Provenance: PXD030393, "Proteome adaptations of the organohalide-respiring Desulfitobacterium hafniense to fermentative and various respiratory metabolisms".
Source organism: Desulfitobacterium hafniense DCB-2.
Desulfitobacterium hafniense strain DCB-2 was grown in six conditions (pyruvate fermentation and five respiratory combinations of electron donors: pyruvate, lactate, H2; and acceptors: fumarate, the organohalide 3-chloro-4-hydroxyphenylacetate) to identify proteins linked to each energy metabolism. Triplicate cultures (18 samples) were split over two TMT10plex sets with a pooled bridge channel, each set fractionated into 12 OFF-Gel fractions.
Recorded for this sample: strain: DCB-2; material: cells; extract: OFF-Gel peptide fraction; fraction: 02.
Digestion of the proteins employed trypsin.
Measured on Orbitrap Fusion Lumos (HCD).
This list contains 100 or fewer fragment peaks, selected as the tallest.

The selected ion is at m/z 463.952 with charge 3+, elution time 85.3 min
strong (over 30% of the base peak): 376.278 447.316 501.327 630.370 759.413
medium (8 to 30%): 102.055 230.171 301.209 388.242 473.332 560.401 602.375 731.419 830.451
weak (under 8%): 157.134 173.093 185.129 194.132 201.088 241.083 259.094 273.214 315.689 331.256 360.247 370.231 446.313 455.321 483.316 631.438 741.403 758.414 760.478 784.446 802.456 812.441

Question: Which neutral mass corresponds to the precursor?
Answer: Result 1388.834 Da; calc: (m/z − 1.00728) × 3.

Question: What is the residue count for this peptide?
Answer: Peptide length = 9 residues.

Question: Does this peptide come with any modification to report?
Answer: Yes, list a TMT 6/10/11-plex tag on the N-terminus and a TMT 6/10/11-plex tag on K9.

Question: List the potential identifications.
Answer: [+229.1629]-ASIEEALAK[+229.1629], firm

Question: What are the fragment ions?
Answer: 102.055 = immonium E; 157.134 = AL-CO internal; 173.093 = EA-CO internal; 185.129 = AL internal; 201.088 = EA internal; 230.171 = cleaved tag; 241.083 = EE-H2O internal; 259.094 = EE internal; 273.214 = a1; 301.209 = b1; 360.247 = a2; 370.231 = b2-H2O; 376.278 = y1; 388.242 = b2; 447.316 = y2; 473.332 = a3; 483.316 = b3-H2O; 501.327 = b3; 560.401 = y3; 602.375 = a4; 630.370 = b4; 631.438 = y4; 731.419 = a5; 741.403 = b5-H2O; 759.413 = b5; 760.478 = y5; 802.456 = a6; 812.441 = b6-H2O; 830.451 = b6

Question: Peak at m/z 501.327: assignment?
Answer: mz=501.327; ion=b3; description=the first 3 residues (ASI), charge 1+

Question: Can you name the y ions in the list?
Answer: y1, y2, y3, y4 and y5.